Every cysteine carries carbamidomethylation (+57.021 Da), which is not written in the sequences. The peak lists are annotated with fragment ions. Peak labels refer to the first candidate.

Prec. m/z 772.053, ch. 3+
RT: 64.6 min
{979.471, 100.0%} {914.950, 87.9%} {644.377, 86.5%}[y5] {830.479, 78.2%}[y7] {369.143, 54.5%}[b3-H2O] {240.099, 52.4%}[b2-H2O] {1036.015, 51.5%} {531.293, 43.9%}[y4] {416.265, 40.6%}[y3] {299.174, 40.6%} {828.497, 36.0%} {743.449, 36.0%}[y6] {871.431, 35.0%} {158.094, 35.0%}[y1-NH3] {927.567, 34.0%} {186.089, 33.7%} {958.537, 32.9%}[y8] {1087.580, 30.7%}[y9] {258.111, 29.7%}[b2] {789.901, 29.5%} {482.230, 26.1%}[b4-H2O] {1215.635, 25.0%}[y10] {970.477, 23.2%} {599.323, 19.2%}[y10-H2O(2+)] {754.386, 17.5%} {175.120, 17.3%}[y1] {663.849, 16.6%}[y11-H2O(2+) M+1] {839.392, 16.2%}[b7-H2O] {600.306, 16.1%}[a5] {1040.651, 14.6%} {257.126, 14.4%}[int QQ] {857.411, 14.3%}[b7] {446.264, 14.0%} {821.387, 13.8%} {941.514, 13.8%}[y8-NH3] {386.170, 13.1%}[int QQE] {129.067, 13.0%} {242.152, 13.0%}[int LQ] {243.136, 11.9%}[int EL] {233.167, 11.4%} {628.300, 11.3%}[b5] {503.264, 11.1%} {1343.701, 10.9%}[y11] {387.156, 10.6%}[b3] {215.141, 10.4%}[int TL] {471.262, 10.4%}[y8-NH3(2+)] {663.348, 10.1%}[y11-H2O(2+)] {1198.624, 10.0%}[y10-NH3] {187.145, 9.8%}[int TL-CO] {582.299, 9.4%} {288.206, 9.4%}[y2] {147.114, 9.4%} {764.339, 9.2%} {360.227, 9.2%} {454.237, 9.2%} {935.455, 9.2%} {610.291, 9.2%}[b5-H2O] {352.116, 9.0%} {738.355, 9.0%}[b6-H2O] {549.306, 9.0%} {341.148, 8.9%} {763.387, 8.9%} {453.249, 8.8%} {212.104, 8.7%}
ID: EQELQQTLQQEQSVLDQLR via the M+1 peak
How sure: 0.75
Lower-ranked matches: EQELQQTLQ[Deamidated]QEQSVLDQLR (prob. 0.10)
Protein: Plectin (PLEC, Q15149)
Organism: Homo sapiens
Neutral mass: 2313.137 Da (M+1 peak)

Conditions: organism=Homo sapiens. Digest: trypsin. Fragmentation was done with HCD.